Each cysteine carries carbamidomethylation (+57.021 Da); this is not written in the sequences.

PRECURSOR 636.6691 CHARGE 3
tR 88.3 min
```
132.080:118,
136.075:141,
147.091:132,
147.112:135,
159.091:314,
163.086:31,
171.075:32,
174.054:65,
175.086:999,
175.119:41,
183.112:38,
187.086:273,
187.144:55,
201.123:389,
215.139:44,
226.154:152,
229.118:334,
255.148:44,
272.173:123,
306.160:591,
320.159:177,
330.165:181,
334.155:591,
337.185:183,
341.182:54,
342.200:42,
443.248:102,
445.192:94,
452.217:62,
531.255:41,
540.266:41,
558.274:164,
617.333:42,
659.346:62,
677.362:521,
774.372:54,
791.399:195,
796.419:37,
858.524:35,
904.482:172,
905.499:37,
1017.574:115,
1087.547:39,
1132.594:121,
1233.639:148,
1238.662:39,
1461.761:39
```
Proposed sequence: FWLDITDLLNPKDW(kyn)K
Confidence: likely
Could also be: FWIDITDLLNPKDW(kyn)K (long shot)
Assigned peaks, assuming the first:
* 147.112 = y1
* 159.091 = W immonium
* 187.144 = internal IT-CO
* 201.123 = internal LD-CO
* 215.139 = internal IT
* 226.154 = internal PK
* 229.118 = internal LD
* 306.160 = a2
* 320.159 = y2-NH3
* 330.165 = internal DIT
* 334.155 = b2
* 337.185 = y2
* 341.182 = internal PKD
* 342.200 = internal LDI
* 443.248 = internal LDIT
* 445.192 = internal DITD
* 452.217 = y3
* 531.255 = internal PKDW(kyn)
* 617.333 = y10^2
* 659.346 = y5-H2O
* 677.362 = y5
* 774.372 = y6-NH3
* 791.399 = y6
* 904.482 = y7
* 1017.574 = y8
* 1132.594 = y9
* 1233.639 = y10
* 1461.761 = y12

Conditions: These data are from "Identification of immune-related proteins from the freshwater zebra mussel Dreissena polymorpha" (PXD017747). The specimen is from Dreissena polymorpha. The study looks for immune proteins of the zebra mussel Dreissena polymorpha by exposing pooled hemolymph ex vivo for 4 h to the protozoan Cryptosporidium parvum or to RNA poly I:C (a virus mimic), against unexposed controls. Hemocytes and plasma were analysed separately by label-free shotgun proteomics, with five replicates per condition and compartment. Protein cleavage by trypsin. Mass spectrometer: Q Exactive HF.